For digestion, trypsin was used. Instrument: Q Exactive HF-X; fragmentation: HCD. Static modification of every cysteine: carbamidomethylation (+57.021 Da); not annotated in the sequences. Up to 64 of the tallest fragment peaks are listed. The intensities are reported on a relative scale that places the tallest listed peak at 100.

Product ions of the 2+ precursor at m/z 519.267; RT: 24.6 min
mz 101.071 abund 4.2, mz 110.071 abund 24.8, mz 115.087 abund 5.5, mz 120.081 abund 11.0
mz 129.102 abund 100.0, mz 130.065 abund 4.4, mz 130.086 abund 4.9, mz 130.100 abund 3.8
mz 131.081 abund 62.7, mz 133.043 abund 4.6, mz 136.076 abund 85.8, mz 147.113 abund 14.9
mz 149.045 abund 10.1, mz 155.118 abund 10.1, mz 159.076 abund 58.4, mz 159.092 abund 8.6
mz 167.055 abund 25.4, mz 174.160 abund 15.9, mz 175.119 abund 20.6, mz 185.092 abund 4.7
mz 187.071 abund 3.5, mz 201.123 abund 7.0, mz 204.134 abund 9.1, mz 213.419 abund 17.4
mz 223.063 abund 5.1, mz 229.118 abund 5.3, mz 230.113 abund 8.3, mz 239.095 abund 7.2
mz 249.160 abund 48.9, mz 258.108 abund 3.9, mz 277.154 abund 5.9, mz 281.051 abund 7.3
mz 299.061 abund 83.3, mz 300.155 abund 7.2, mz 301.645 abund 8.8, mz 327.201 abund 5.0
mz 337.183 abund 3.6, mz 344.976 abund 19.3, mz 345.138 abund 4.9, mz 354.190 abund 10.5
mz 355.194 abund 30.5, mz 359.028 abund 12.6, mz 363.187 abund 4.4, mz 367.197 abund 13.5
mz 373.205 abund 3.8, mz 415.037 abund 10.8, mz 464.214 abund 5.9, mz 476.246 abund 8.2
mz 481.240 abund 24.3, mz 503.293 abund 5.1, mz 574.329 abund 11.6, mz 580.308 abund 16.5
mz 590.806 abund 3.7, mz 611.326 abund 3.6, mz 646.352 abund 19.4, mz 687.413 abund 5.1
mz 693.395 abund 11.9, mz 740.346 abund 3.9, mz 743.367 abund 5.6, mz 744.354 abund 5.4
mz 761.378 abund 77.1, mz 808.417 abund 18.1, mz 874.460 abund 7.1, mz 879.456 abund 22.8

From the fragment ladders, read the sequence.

The precursor, m/z 519.267 with charge state 2+, has neutral mass 1036.519 Da.

The y ladder begins at 19.018 (water plus a proton) and is read from the C-terminus:
y1 147.113: +128.095 = K
y2 204.134: +57.021 = G
y3 367.197: +163.063 = Y
y4 481.240: +114.043 = N
y5 580.308: +99.068 = V
y6 693.395: +113.087 = L/I
y7 808.417: +115.022 = D
y8 879.456: +71.039 = A
MH+ exceeds the last y ion by 158.07, corresponding to a mass that would fit A + S, or G + T

From a start of one proton (1.007), the b ions read from the N-terminal end:
b2 159.076: +158.069 = a mass that would fit A + S, or G + T
b3 230.113: +71.037 = A
b4 345.138: +115.025 = D

That gives [158.069]ADLVNYGK; these steps do not settle the rest. Mass does not tell L from I, so L stands for either.

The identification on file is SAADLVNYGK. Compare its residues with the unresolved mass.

- SA: calculated 158.069, observed 158.069
The peptide's calculated mass is 1036.519 Da.

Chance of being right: 0.99
Peak annotations: 147.113 (y1), 204.134 (y2), 367.197 (y3), 481.240 (y4), 580.308 (y5), 693.395 (y6), 808.417 (y7), 879.456 (y8), 159.076 (b2), 230.113 (b3), 345.138 (b4), 129.102 (y1-H2O), 130.086 (y1-NH3), 464.214 (y4-NH3), 131.081 (a2), 258.108 (internal AAD), 300.155 (internal ADL), 327.201 (internal LVN), 136.076 (imm Y)